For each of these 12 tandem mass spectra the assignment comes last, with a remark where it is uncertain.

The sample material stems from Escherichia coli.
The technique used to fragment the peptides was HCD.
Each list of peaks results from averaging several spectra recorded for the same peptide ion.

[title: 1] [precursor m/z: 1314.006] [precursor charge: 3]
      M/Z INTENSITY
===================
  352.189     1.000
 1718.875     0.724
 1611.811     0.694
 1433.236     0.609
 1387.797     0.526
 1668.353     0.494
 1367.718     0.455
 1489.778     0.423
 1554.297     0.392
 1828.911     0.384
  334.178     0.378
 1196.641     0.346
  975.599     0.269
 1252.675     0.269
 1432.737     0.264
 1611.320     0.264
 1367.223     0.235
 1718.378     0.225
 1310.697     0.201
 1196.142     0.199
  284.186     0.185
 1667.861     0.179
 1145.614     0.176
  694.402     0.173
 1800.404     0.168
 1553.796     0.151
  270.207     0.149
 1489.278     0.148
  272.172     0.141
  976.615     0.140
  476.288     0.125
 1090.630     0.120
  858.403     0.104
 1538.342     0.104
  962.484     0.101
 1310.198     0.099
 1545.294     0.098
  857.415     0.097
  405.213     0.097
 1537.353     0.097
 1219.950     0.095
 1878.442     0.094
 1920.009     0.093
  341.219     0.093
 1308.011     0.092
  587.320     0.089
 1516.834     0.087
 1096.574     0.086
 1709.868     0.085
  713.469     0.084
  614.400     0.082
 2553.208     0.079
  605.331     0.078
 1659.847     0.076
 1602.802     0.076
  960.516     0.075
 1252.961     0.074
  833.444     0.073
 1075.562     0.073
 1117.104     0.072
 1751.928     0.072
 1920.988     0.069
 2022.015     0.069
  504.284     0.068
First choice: LAVGYTLDELMN[Deamidated]DITGGRTPASFEPSIDYVVTKIPR
P(correct): 99%
Intensity explained: 67%
Taxon: Escherichia coli
Residues the ladder does not order: L1-A2, G17-T19, P20-F23, P25-I27, Y29-V30, T32-I34, P35-R36
Annotated peaks:
- 272.17: y2+
- 341.22: b4+
- 476.29: a5+
- 504.28: b5+
- 587.32: b6-H2O+
- 605.33: b6+
- 614.40: y5+
- 694.40: y12++
- 713.47: y6+
- 833.44: b8+
- 962.48: b9+
- 975.60: y8+
- 976.62: y8+ iso1
- 1075.56: b10+
- 1090.63: y9+
- 1117.10: y20++
- 1145.61: y21++
- 1196.14: y22++
- 1196.64: y22++ iso1
- 1252.68: y23++
- 1308.01: prec-H2O+++
- 1310.20: y24++
- 1310.70: y24++ iso1
- 1367.72: y25++
- 1387.80: y12+
- 1433.24: y26++
- 1489.78: y27++
- 1516.83: y13+
- 1545.29: y28-H2O++
- 1554.30: y28++
- 1602.80: y29-H2O++
- 1611.81: y29++
- 1659.85: y30-NH3++
- 1668.35: y30++
- 1709.87: y31-H2O++
- 1718.88: y31++
- 1800.40: y32++
- 1828.91: y33++
- 1878.44: y34++
- 2022.02: b19+
- 2553.21: b24+

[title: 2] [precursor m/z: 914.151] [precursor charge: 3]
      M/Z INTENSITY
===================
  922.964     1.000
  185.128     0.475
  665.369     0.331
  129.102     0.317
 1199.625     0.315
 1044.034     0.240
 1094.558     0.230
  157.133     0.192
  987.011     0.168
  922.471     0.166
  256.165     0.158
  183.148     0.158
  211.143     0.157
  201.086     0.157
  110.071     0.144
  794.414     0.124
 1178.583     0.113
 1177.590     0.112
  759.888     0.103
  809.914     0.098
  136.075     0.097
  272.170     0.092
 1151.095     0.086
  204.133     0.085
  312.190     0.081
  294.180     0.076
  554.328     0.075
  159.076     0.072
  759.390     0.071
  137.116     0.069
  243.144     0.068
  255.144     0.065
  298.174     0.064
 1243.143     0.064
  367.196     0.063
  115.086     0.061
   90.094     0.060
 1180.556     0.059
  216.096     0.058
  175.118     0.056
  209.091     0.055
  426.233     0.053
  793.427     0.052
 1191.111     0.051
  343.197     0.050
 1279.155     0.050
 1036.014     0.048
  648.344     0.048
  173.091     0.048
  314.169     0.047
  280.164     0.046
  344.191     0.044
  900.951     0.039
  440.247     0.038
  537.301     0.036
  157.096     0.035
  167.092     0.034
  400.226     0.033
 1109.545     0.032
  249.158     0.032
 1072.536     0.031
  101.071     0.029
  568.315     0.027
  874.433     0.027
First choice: LAASPLTNKPQ[Deamidated]TPSRPASEQPPAQPR
P(correct): 90%
Competing matches: LAASPLTN[Deamidated]KPQTPSRPASEQPPAQPR (5%)
Too few site-determining ions to place the modification firmly.
Intensity explained: 76%
Taxon: Escherichia coli
Residues the ladder does not order: L1-A2, P13-R15, P16-S18, P22-A23
Annotated peaks, assuming the first:
- 101.07: immonium Q
- 157.13: a2+
- 159.08: internal AS
- 175.12: y1+
- 183.15: internal PL-CO
- 185.13: b2+
- 211.14: internal PL
- 216.10: internal TN
- 243.14: internal NK
- 255.14: y2-NH3+
- 256.17: b3+
- 272.17: y2+
- 280.16: internal SPL-H2O
- 294.18: internal PLT-H2O
- 298.17: internal SPL
- 312.19: internal PLT
- 343.20: b4+
- 344.19: internal TNK
- 400.23: y3+
- 426.23: internal PLTN
- 440.25: b5+
- 554.33: internal PLTNK
- 568.32: y5+
- 648.34: y6-NH3+
- 665.37: y6+
- 759.39: y14++
- 759.89: y14++ iso1
- 793.43: y7+
- 809.91: y15++
- 874.43: y16++
- 922.47: y8+
- 922.96: y17++
- 987.01: y18++
- 1044.03: y19++
- 1094.56: y20++
- 1151.10: y21++
- 1177.59: y11+
- 1178.58: y11+ iso1
- 1191.11: y22-NH3++
- 1199.63: y22++
- 1243.14: y23++

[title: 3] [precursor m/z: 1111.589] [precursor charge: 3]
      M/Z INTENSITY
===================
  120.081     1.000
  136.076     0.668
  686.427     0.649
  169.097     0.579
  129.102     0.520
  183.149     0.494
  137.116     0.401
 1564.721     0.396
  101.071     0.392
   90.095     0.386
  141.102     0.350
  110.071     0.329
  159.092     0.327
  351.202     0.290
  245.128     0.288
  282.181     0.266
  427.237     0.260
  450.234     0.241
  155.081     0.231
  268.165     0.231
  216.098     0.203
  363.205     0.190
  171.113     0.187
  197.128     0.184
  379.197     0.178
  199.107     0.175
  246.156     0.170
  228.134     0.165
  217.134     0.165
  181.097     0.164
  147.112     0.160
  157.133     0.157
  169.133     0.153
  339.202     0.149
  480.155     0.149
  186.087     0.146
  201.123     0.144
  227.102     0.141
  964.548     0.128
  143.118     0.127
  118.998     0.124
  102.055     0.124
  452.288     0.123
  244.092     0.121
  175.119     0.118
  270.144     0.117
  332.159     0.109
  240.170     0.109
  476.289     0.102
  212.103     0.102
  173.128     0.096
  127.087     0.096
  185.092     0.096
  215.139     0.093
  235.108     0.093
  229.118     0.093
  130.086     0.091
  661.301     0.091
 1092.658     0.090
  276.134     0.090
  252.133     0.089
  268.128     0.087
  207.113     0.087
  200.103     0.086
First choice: LAQGPIALYC[Carbamidomethyl]GFDPTADSLHLGHLVPLLCLK
P(correct): 60%
Annotated peaks:
- 101.07: immonium Q
- 110.07: immonium H
- 120.08: immonium F
- 129.10: y1-H2O+
- 130.09: y1-NH3+
- 136.08: immonium Y
- 147.11: y1+
- 157.13: a2+
- 252.13: internal PTA-H2O
- 268.17: internal GPI
- 270.14: internal PTA
- 282.18: internal PIA
- 339.20: internal GPIA
- 363.21: y3+
- 427.24: internal PLLC
- 450.23: b5-NH3+
- 476.29: y4+
- 480.16: internal C[Carbamidomethyl]GFD
- 686.43: y6+
- 1092.66: y10+

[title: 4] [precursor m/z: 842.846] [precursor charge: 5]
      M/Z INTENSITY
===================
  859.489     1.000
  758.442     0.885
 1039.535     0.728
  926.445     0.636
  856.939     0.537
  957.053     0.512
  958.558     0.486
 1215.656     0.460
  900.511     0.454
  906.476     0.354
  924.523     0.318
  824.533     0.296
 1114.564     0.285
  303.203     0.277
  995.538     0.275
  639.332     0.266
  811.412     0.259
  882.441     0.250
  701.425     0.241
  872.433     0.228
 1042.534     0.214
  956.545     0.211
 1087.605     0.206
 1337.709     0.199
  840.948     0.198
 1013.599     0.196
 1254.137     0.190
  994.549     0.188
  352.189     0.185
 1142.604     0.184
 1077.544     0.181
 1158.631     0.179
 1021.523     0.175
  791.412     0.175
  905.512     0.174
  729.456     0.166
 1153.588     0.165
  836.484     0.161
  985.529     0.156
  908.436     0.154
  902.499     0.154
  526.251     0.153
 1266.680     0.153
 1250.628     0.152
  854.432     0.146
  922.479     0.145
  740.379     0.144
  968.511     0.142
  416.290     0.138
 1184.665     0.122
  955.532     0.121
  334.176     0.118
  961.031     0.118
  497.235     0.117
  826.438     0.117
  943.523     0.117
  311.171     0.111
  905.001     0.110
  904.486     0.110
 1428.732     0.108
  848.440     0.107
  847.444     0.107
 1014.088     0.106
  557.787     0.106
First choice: LGPEEITADIPNVGEAALSKLDESGIVYIGAEVTGGDILVGK
P(correct): 90%
Intensity explained: 48%
Taxon: Escherichia coli
Residues the ladder does not order: L1-E5, P11-N12, V13-E23, S24-G25, I26-I29, G36-I38, V40-K42
Annotated peaks:
- 303.20: y3+
- 311.17: internal PNV
- 334.18: internal YIG
- 416.29: y4+
- 497.24: internal PNVGE
- 526.25: b5+
- 639.33: b6+
- 701.43: y7+
- 740.38: b7+
- 758.44: y8+
- 811.41: b8+
- 859.49: y9+
- 908.44: b9-H2O+
- 924.52: y19++
- 926.45: b9+
- 958.56: y10+
- 1021.52: b10-H2O+
- 1039.54: b10+
- 1087.61: y11+
- 1158.63: y12+
- 1215.66: y13+
- 1250.63: b12+
- 1254.14: b25++

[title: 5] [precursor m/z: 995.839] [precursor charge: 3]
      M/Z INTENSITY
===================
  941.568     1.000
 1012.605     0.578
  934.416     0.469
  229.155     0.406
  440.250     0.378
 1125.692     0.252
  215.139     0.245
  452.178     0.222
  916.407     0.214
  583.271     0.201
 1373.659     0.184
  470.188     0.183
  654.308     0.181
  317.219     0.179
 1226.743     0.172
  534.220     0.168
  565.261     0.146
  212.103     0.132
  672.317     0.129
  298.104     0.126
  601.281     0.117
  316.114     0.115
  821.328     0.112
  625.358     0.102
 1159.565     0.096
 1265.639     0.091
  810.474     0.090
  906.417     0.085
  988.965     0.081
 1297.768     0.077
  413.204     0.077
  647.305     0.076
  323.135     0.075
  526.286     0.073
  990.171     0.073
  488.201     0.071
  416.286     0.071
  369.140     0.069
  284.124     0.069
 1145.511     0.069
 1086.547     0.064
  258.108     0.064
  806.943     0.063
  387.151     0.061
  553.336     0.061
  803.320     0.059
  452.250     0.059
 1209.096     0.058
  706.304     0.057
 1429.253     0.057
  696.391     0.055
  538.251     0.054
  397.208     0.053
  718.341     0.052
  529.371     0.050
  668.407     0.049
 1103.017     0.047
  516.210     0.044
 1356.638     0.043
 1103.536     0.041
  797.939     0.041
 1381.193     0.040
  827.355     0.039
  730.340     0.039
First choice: KPMVLVILDGYGYREEQQDN[Deamidated]AIFSAK
P(correct): 90%
Intensity explained: 6%
Taxon: Escherichia coli
Residues the ladder does not order: K1-V4, L8-D9, G10-I22, F23-K26
Annotated peaks:
- 452.25: y4+
- 988.97: y17++
- 990.17: prec-NH3+++
- 1103.02: y19++
- 1103.54: y19++ iso1
- 1159.57: y20++
- 1209.10: y21++
- 1265.64: y22++

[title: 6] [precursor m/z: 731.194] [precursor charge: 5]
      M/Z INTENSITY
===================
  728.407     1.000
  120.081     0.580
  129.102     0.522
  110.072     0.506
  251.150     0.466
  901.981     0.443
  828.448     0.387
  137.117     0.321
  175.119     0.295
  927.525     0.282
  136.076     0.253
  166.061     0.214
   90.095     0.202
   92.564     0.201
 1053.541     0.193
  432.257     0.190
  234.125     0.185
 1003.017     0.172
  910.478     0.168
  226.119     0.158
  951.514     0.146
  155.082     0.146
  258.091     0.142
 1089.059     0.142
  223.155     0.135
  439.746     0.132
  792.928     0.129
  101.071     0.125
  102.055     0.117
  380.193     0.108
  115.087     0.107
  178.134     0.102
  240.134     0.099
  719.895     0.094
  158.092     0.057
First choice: LHEIRTQLVEQKATCVFAEPQFRPAVVESVAR
P(correct): 90%
Intensity explained: 69%
Taxon: Escherichia coli
Residues the ladder does not order: L1-H2, I4-Q7, L8-K12, P20-R23, P24-E28, S29-A31
Annotated peaks:
- 101.07: immonium Q
- 102.06: immonium E
- 110.07: immonium H
- 120.08: immonium F
- 158.09: y1-NH3+
- 175.12: y1+
- 223.16: a2+
- 226.12: internal PQ
- 251.15: b2+
- 380.19: b3+
- 432.26: y4+
- 439.75: b7++
- 719.90: y13-NH3++
- 728.41: y13++
- 792.93: y14++
- 828.45: y15++
- 901.98: y16++
- 927.53: y9+
- 951.51: y17++
- 1003.02: y18++
- 1053.54: y19++
- 1089.06: y20++

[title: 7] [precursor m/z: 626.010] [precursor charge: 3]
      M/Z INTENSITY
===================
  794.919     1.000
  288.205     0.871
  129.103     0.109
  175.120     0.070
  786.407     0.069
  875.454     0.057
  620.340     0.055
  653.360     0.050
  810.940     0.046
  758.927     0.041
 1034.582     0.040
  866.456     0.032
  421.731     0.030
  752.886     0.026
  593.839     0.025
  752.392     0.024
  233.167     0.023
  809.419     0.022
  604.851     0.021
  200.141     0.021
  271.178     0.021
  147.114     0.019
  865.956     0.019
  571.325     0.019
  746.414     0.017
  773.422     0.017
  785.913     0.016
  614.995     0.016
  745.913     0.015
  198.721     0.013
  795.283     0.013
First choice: KNLPRPNVDRDAPDIR
P(correct): 90%
Intensity explained: 83%
Taxon: Escherichia coli
Residues the ladder does not order: K1-D9, R10-D11, A12-D14
Annotated peaks:
- 175.12: y1+
- 271.18: y2-NH3+
- 288.21: y2+
- 421.73: y7++
- 571.33: y5+
- 620.34: prec-NH3+++
- 653.36: b11++
- 752.39: y13-NH3++
- 752.89: y13-NH3++ iso1
- 785.91: b14-H2O++
- 786.41: b14-NH3++
- 794.92: b14++
- 865.96: y15-NH3++
- 866.46: y15-NH3++ iso1
- 1034.58: b9+

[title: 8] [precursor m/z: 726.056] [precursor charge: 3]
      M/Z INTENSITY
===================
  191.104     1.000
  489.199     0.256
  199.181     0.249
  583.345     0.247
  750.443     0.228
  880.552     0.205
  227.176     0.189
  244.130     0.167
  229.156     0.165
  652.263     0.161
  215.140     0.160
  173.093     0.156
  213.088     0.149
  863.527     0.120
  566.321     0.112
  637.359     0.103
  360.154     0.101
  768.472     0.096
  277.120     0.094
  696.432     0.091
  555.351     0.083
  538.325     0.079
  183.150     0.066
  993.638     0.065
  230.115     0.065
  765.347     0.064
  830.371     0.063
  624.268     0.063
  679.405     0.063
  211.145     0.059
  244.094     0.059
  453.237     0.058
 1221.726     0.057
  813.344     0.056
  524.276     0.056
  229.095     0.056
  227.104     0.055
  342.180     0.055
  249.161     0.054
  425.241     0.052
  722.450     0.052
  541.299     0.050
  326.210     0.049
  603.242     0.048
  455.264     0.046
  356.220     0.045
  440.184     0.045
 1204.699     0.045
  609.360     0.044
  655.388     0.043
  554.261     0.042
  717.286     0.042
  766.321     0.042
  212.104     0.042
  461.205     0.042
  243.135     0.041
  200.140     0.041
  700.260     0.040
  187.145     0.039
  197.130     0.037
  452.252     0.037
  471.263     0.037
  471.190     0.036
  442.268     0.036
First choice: LLENILALLNNPDFEYITA
P(correct): 90%
Intensity explained: 71%
Taxon: Escherichia coli
Residues the ladder does not order: N4-I5, A7-L8, P12-I17, T18-A19
Annotated peaks:
- 173.09: y2-H2O+
- 187.15: internal IT-CO
- 191.10: y2+
- 197.13: internal IT-H2O
- 199.18: a2+
- 212.10: internal NP
- 213.09: internal PD
- 215.14: internal IT
- 227.18: b2+
- 229.10: internal NN
- 243.14: internal LE
- 244.09: internal EN
- 277.12: internal FE
- 342.18: internal LNN
- 356.22: b3+
- 360.15: internal PDF
- 440.18: internal FEY
- 452.25: b4-H2O+
- 453.24: b4-NH3+
- 455.26: internal LLNN
- 489.20: internal PDFE
- 555.35: a5+
- 566.32: b5-NH3+
- 583.35: b5+
- 652.26: internal PDFEY
- 679.41: b6-NH3+
- 696.43: b6+
- 750.44: b7-NH3+
- 765.35: internal PDFEYI
- 863.53: b8-NH3+
- 880.55: b8+
- 993.64: b9+
- 1204.70: b11-NH3+
- 1221.73: b11+

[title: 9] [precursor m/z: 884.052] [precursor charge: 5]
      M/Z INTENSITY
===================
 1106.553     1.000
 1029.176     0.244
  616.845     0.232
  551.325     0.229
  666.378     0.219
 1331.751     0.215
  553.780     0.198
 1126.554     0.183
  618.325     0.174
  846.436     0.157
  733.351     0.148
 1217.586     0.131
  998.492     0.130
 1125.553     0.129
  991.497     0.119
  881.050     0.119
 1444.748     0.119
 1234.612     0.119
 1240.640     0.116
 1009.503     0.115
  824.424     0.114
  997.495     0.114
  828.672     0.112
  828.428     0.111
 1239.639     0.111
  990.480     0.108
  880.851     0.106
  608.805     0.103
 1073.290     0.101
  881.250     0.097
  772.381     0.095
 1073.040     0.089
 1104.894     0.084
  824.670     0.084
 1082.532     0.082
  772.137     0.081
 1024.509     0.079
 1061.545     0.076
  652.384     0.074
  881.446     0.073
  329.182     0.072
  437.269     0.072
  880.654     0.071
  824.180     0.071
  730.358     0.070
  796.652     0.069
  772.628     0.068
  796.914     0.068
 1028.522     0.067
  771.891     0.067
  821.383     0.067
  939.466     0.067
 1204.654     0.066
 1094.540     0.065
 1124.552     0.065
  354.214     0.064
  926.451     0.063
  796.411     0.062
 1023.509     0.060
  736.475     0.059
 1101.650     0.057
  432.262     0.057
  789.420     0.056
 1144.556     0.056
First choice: KPVVLQAHLDMVPQKN[Deamidated]NDTVHDFTKDPIQPYIDGEWVK
P(correct): 45%
Competing matches: KPVVLQAHLDMVPQKNN[Deamidated]DTVHDFTKDPIQPYIDGEWVK (45%)
Too few site-determining ions to place the modification firmly.
Taxon: Escherichia coli
Annotated peaks, assuming the first:
- 354.21: internal PQK
- 432.26: y3+
- 437.27: b8++
- 551.33: b10++
- 553.78: y9++
- 608.81: y10-H2O++
- 616.85: b11++
- 618.33: y5+
- 666.38: b12++
- 733.35: y6+
- 736.48: b7+
- 789.42: b21+++
- 828.43: y7-H2O+
- 846.44: y7+
- 880.65: prec-NH3^5
- 880.85: prec-NH3^5 iso1
- 881.05: prec-NH3^5 iso2
- 881.25: prec-NH3^5 iso3
- 991.50: b26+++
- 1009.50: y8+
- 1029.18: y26+++
- 1061.55: b28+++
- 1094.54: y18++
- 1101.65: b10+
- 1106.55: y9+
- 1217.59: y10-NH3+
- 1234.61: y10+
- 1331.75: b12+
- 1444.75: y12+

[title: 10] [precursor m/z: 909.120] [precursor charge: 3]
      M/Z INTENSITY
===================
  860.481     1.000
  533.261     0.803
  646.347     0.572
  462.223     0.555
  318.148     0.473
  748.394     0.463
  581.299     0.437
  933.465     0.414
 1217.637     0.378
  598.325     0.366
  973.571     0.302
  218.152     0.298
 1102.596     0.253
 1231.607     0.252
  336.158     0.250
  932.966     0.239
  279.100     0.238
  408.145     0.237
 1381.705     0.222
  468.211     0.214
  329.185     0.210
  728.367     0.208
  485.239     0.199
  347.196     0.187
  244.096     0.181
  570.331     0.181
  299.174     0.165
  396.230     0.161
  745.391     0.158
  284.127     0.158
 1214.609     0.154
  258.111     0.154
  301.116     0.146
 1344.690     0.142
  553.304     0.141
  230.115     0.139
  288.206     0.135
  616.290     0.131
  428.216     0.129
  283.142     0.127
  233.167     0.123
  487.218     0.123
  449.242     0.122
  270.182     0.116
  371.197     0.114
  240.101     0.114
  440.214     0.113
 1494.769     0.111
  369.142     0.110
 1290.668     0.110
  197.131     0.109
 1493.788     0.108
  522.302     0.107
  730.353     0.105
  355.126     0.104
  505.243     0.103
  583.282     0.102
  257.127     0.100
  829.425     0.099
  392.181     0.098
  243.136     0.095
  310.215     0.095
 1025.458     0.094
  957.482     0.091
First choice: LANEGIFTQ[Deamidated]QELYDELLTLADEAK
P(correct): 65%
Competing matches: LANEGIFTQQ[Deamidated]ELYDELLTLADEAK (30%)
Too few site-determining ions to place the modification firmly.
Taxon: Escherichia coli
Annotated peaks, assuming the first:
- 218.15: y2+
- 230.12: internal Q[Deamidated]Q-CO
- 243.14: internal EL
- 244.10: internal NE
- 258.11: internal Q[Deamidated]Q
- 279.10: internal YD
- 299.17: b3+
- 301.12: internal NEG
- 329.19: y3-H2O+
- 347.20: y3+
- 371.20: internal QEL
- 392.18: internal LYD
- 408.15: internal YDE
- 428.22: b4+
- 462.22: y4+
- 468.21: b5-NH3+
- 485.24: b5+
- 533.26: y5+
- 570.33: a6+
- 581.30: b6-NH3+
- 598.33: b6+
- 646.35: y6+
- 728.37: b7-NH3+
- 745.39: b7+
- 860.48: y8+
- 957.48: b9-H2O+
- 973.57: y9+
- 1217.64: y11+
- 1493.79: y13+
- 1494.77: y13+ iso1

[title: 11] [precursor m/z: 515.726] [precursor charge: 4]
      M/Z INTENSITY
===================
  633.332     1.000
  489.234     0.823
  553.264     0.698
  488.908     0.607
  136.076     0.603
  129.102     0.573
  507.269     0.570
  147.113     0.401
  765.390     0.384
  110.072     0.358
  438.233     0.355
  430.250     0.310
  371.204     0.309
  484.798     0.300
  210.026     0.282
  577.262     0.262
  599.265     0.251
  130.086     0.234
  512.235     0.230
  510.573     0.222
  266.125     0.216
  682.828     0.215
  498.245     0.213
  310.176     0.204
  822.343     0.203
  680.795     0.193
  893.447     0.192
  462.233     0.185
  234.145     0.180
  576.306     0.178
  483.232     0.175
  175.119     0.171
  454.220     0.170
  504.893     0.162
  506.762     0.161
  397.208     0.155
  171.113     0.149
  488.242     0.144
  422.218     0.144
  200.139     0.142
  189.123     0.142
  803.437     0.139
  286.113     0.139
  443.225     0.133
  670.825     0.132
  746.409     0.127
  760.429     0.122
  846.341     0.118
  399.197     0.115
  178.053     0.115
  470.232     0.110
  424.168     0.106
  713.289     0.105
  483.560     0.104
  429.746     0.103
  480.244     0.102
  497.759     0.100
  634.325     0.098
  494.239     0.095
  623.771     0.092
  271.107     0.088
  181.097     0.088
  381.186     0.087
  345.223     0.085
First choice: KGNTSLYDHN[Deamidated]DNTSDYSK
P(correct): 55%
Competing matches: KGN[Deamidated]TSLYDHNDNTSDYSK (20%); KGNTSLYDHNDN[Deamidated]TSDYSK (10%)
Too few site-determining ions to place the modification firmly.
Annotated peaks, assuming the first:
- 110.07: immonium H
- 129.10: y1-H2O+
- 130.09: y1-NH3+
- 136.08: immonium Y
- 147.11: y1+
- 234.15: y2+
- 397.21: y3+
- 470.23: b5-H2O+
- 488.24: b5+
- 512.24: y4+
- 599.27: y5+
- 623.77: b11++
- 680.80: b12++

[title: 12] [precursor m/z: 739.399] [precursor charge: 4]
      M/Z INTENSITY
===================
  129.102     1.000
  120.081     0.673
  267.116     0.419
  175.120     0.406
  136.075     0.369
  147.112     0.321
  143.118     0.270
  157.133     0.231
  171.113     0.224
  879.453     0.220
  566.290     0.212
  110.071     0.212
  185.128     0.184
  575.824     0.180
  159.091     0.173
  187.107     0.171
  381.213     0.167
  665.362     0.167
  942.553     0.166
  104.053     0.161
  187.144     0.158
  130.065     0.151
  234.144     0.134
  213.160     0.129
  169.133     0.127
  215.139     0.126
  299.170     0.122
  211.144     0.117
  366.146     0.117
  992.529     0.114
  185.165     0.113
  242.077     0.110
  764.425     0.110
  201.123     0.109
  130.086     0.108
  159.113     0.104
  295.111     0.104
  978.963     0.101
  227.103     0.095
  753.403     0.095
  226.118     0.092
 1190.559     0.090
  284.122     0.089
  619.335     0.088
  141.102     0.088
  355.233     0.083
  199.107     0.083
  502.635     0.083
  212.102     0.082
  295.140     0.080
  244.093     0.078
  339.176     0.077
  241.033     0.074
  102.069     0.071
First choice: LANKPGVHIYNLGAGVGN[Deamidated]SVLDVVNAFSK
P(correct): 55%
Competing matches: LANKPGVHIYN[Deamidated]LGAGVGNSVLDVVNAFSK (30%); LAN[Deamidated]KPGVHIYNLGAGVGNSVLDVVNAFSK (5%)
Too few site-determining ions to place the modification firmly.
Taxon: Escherichia coli
Annotated peaks, assuming the first:
- 110.07: immonium H
- 120.08: immonium F
- 129.10: y1-H2O+
- 130.09: y1-NH3+
- 136.08: immonium Y
- 147.11: y1+
- 157.13: a2+
- 185.13: b2+
- 234.14: y2+
- 299.17: b3+
- 381.21: y3+
- 566.29: y5+
- 665.36: y6+
- 764.43: y7+
- 879.45: y8+
- 992.53: y9+